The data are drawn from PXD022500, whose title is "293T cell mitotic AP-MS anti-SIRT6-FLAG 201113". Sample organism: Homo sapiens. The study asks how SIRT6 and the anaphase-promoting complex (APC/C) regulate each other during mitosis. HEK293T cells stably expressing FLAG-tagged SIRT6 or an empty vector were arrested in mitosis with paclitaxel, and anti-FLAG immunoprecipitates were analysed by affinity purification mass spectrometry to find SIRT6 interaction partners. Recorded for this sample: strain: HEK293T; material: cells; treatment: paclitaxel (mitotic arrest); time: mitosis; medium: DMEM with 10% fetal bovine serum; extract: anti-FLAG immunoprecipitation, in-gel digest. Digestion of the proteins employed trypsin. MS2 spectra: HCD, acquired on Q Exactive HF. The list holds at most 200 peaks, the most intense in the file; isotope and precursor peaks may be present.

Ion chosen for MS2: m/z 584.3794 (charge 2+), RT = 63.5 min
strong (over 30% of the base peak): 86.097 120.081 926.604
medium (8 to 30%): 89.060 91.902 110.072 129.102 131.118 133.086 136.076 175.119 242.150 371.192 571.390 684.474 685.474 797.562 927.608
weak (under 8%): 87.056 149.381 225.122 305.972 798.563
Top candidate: LQELLAVLLR
Assignment confidence: very strong
PTMs: none
Molecular formula: C54H98N14O14
Matched intensity: 62%
Cleavages seen: 5 of 9
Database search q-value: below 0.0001
Protein match: Transcription factor IIIB 50 kDa subunit (BRF2, Q9HAW0)
Residues: 266-275
Organism: Homo sapiens
Neutral mass: 1166.744 Da
Order taken from the database: L1-Q2, A6-L9
Peak identities: imm(L/I) (86.10), y1 (175.12), b2-NH3 (225.12), b2 (242.15), b3 (371.19), y5 (571.39), y6 (684.47), y6 isotope (685.47), y7 (797.56), y7 isotope (798.56), y8 (926.60), y8 isotope (927.61)